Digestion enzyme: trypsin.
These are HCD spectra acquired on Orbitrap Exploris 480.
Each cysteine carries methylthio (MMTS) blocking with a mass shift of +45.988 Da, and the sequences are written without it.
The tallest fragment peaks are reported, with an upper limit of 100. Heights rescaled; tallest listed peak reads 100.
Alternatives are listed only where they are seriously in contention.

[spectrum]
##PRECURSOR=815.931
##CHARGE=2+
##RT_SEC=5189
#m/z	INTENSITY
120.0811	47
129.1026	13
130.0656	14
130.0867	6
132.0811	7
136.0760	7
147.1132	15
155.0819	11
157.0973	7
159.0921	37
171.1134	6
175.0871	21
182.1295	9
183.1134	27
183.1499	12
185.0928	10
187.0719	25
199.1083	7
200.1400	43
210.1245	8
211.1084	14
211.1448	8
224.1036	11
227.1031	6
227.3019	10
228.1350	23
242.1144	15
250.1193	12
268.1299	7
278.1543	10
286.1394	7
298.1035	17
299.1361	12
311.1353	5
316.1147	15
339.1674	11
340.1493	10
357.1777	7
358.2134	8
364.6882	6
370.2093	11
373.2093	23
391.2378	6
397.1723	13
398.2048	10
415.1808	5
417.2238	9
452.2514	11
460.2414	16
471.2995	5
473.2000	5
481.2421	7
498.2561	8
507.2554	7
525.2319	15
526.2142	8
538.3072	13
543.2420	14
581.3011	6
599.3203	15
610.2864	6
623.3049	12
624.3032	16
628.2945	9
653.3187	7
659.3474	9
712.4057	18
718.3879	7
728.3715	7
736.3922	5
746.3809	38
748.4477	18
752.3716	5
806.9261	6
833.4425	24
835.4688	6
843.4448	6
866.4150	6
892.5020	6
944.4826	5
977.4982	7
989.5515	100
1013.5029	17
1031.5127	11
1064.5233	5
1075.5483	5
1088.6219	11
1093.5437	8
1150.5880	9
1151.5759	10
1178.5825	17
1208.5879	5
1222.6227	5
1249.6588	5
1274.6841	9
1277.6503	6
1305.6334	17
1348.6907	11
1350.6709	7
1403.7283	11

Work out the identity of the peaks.
147.1132,y1
278.1543,y2
391.2378,y3
538.3072,y4
748.4477,y6
835.4688,y7
892.5020,y8
989.5515,y9
1088.6219,y10
1274.6841,y12
1403.7283,y13
228.1350,b2
357.1777,b3
543.2420,b5
129.1026,y1-H2O
130.0867,y1-NH3
210.1245,b2-H2O
211.1084,b2-NH3
339.1674,b3-H2O
340.1493,b3-NH3
397.1723,b4-NH3
525.2319,b5-H2O
526.2142,b5-NH3
624.3032,b6-H2O
1075.5483,b11-H2O
1222.6227,b12-H2O
200.1400,a2
806.9261,precursor-H2O(2+)
224.1036,int. PGS-H2O
242.1144,int. PGS
286.1394,int. VQ(+0.98)G
298.1035,int. Q(+0.98)GE-H2O
316.1147,int. Q(+0.98)GE
358.2134,int. PIF
415.1808,int. VQ(+0.98)GE
452.2514,int. PGSPI
471.2995,int. PIFI
599.3203,int. PGSPIF
120.0811,immonium F

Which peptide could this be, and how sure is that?
QVQ(+0.98)GEVPGSPIFIMK
Conf.: confident

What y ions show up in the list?
y1, y2, y3, y4, y6, y7, y8, y9, y10, y12 and y13.

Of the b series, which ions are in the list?
b2, b3 and b5.